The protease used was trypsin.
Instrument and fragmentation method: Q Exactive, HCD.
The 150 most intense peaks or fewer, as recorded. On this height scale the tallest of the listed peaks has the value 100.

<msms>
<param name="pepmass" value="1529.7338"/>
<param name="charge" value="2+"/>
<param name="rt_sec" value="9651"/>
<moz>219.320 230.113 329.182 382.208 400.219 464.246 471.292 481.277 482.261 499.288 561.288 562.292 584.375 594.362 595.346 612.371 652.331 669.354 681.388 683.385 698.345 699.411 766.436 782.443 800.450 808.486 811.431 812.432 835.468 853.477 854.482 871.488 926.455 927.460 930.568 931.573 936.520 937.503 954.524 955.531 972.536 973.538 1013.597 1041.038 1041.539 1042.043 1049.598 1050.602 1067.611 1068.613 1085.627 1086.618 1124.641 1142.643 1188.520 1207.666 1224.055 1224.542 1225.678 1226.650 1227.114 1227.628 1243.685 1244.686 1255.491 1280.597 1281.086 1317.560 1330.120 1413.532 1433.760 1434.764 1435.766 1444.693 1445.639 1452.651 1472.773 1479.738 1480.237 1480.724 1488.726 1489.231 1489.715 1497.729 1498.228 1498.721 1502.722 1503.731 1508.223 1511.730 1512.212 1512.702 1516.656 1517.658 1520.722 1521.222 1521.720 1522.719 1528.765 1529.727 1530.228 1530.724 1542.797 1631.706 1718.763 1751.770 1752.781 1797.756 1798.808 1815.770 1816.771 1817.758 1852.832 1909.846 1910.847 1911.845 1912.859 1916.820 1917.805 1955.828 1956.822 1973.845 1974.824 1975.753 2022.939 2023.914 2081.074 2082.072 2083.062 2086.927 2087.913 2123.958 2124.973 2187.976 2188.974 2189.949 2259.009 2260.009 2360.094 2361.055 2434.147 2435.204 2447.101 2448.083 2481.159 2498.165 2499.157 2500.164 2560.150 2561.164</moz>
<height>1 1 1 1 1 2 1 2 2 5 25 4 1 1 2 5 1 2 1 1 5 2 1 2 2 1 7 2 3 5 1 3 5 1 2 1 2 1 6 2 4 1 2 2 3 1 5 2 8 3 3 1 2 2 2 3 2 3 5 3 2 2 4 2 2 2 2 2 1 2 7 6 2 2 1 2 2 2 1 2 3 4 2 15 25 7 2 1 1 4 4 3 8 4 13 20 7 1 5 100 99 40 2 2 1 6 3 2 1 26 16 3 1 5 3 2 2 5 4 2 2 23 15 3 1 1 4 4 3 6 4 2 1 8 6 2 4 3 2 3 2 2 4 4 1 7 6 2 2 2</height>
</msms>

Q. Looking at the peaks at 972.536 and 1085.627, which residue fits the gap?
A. Subtraction gives 113.091, which matches the residue mass of leucine or isoleucine (L/I) (113.084).

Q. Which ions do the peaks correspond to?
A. 561.288 y5; 698.345 y6; 811.431 y7; 926.455 y8; 1188.520 y10; 1317.560 y11; 1445.639 y12; 1516.656 y13; 1631.706 y14; 1815.770 y16; 1916.820 y17; 1973.845 y18; 2086.927 y19; 2187.976 y20; 2259.009 y21; 2447.101 y23; 1224.055 y23++; 2560.150 y24; 1280.597 y24++; 1330.120 y25++; 1444.693 y27++; 400.219 b4; 499.288 b5; 612.371 b6; 699.411 b7; 800.450 b8; 871.488 b9; 972.536 b10; 1085.627 b11; 1142.643 b12; 1243.685 b13; 1542.797 b16; 2498.165 b24; 1452.651 y13-CH4SO; 1751.770 y16-CH4SO; 1797.756 y16-H2O; 1909.846 y18-CH4SO; 1955.828 y18-H2O; 382.208 b4-H2O; 481.277 b5-H2O; 482.261 b5-NH3; 594.362 b6-H2O; 595.346 b6-NH3; 681.388 b7-H2O; 782.443 b8-H2O; 853.477 b9-H2O; 954.524 b10-H2O; 1067.611 b11-H2O; 1124.641 b12-H2O; 1225.678 b13-H2O; 1226.650 b13-NH3; 471.292 a5; 584.375 a6; 1497.729 parent-CH4SO++; 1520.722 parent-H2O++; 1529.727 parent++; 230.113 int(TQ); 329.182 int(TQV); 562.292 y5 isotope; 812.432 y7 isotope; 854.482 b9-H2O isotope; 927.460 y8 isotope; 955.531 b10-H2O isotope; 973.538 b10 isotope; 1068.613 b11-H2O isotope; 1244.686 b13 isotope; 1498.228 parent-CH4SO++ isotope; 1498.721 parent-CH4SO++ 2nd isotope; 1517.658 y13 isotope; 1521.222 parent-H2O++ isotope; 1521.720 parent-H2O++ 2nd isotope; 1530.228 parent++ isotope; 1530.724 parent++ 2nd isotope; 1752.781 y16-CH4SO isotope; 1816.771 y16 isotope; 1910.847 y18-CH4SO isotope; 1911.845 y18-CH4SO 2nd isotope; 1912.859 y18-CH4SO 3rd isotope; 1956.822 y18-H2O isotope; 2087.913 y19 isotope; 2188.974 y20 isotope; 2260.009 y21 isotope; 2499.157 b24 isotope; 2500.164 b24 2nd isotope; 2561.164 y24 isotope

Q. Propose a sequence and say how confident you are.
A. {"GLTQVLSTATLGTPSDAQEM(ox)DDLHPSTEK": "almost certain, 99%"}

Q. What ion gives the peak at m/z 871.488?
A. m/z 871.488 is due to b9, that is, the first 9 residues (GLTQVLSTA), charge 1+.